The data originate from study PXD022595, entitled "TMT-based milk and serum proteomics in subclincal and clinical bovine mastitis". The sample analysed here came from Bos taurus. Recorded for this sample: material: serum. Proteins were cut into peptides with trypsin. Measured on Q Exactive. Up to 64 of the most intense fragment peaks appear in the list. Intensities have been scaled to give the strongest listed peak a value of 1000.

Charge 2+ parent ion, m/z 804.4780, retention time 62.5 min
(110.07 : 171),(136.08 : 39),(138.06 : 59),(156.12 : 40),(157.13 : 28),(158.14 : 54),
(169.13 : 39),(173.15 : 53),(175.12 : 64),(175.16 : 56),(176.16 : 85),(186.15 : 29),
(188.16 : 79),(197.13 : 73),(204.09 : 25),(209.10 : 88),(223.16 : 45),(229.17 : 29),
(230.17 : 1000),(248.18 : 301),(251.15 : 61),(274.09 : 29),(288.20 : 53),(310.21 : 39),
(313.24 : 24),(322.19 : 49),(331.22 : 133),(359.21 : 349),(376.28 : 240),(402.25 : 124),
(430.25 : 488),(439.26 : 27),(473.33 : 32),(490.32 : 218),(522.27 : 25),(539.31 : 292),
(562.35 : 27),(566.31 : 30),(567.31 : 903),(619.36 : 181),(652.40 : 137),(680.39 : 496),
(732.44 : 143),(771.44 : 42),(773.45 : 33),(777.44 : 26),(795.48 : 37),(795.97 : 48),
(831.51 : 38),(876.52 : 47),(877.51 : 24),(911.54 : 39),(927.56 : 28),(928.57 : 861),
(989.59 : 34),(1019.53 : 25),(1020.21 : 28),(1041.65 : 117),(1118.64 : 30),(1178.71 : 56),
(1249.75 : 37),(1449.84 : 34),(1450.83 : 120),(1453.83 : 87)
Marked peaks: y1 (376.28); y2 (490.32); y3 (619.36); y4 (732.44); y5 (831.51); y6 (928.57); y7 (1041.65); y8 (1178.71); y9 (1249.75); b1 (359.21); b2 (430.25); b3 (567.31); b4 (680.39); b5 (777.44); b6 (876.52); b7 (989.59); b8 (1118.64); y6-NH3 (911.54); a1 (331.22); a2 (402.25); a3 (539.31); a4 (652.40); precursor-H2O++ (795.48); precursor-NH3++ (795.97); int(PV-CO) (169.13); int(PV) (197.13); int(AH) (209.10); int(HL-CO) (223.16); int(HL) (251.15); int(LPV) (310.21); int(AHL) (322.19); int(PVIE) (439.26); imm H (110.07); whole tag (230.17)
Interpretation: [TMT6plex]-EAHLPVIENK[TMT6plex]
Posterior probability: 0.99
Mods: a TMT 6/10/11-plex tag on the N-terminus and a TMT 6/10/11-plex tag on K10
Molecular formula: C67[13C]8H124N16[15N]2O20
Theoretical neutral mass: 1606.9448 Da
Precursor mass error: -2.1 ppm
Explained intensity: 81%
Bonds covered: 9 of 9
Protein: Plasminogen (PLG, P06868)
Organism: Bos taurus
Neutral mass: 1606.941 Da